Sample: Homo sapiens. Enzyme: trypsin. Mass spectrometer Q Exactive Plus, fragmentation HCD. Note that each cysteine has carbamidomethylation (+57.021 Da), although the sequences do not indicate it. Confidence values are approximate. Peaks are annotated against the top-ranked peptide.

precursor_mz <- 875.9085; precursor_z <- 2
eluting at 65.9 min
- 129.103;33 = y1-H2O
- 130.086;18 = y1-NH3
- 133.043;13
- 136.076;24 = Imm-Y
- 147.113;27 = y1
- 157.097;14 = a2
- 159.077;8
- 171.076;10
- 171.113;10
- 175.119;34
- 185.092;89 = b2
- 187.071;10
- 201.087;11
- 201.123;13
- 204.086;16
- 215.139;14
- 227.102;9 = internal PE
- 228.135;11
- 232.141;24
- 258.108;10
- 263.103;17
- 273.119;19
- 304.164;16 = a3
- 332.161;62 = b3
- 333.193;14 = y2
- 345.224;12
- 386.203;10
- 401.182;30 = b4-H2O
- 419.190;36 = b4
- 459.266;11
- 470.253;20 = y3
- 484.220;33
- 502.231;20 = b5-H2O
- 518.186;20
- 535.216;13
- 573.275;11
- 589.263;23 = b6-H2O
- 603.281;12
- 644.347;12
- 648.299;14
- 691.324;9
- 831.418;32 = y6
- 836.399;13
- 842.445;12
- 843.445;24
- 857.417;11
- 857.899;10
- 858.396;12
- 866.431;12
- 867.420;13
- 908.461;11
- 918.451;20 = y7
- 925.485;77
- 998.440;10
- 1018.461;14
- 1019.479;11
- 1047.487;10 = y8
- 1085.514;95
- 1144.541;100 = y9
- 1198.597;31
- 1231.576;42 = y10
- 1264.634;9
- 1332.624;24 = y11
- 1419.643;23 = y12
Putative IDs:
#1 [+26.0157]-TGFSTSPESPYTHWK (confidence 85%)
#2 anything else (confidence 15%)
Modified residues: an acetaldehyde adduct on the N-terminus; Theoretical neutral mass: 1749.7999 Da; Error: +1.5 ppm; Bonds covered: 11 of 14; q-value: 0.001; Source protein: Protein arginine N-methyltransferase 1 (PRMT1, Q99873); Residues: 299-313; Precursor neutral mass: 1749.802 Da; Residues the ladder does not order: T1-G2, P10-T12